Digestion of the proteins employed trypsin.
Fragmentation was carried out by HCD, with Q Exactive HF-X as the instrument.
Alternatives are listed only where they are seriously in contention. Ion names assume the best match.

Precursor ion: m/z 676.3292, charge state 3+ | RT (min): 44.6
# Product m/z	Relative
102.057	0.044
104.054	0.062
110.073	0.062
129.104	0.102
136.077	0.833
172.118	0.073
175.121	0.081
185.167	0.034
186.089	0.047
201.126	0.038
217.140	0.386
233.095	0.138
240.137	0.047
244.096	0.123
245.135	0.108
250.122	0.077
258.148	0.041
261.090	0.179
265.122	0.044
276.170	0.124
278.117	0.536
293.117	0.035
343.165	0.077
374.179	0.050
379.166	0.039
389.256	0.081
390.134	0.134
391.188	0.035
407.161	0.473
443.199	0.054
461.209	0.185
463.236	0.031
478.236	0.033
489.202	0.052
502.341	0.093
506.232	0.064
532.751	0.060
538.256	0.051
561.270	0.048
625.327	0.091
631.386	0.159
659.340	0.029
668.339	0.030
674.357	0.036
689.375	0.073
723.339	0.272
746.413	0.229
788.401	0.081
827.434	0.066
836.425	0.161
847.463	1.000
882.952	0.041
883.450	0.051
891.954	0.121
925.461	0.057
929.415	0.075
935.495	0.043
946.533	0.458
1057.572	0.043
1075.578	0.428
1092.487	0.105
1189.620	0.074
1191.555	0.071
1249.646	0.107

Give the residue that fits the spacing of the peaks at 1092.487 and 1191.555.
The peaks are 99.068 apart, matching valine (V) with residue mass 99.068.

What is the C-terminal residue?
K (lysine).

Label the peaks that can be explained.
102.057	imm. E
110.073	imm. H
129.104	y1-H2O
136.077	imm. Y
258.148	y2-H2O
265.122	a2
293.117	b2
379.166	a3
390.134	b3-NH3
391.188	y3
407.161	b3
538.256	y4
723.339	y6
836.425	y7
929.415	b8
935.495	y8
1092.487	b9
1191.555	b10

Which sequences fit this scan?
#1 YENIHNTGYVIGQFDEK (very high, 99%)
Likely interfering peptide: YNEVTDELITR [z=2] - y1 175.121, y2 276.170, b2 278.117, y3 389.256, y4 502.341, b4 506.232, y5 631.386, y6 746.413, y7 847.463, y8 946.533, y9 1075.578, y10 1189.620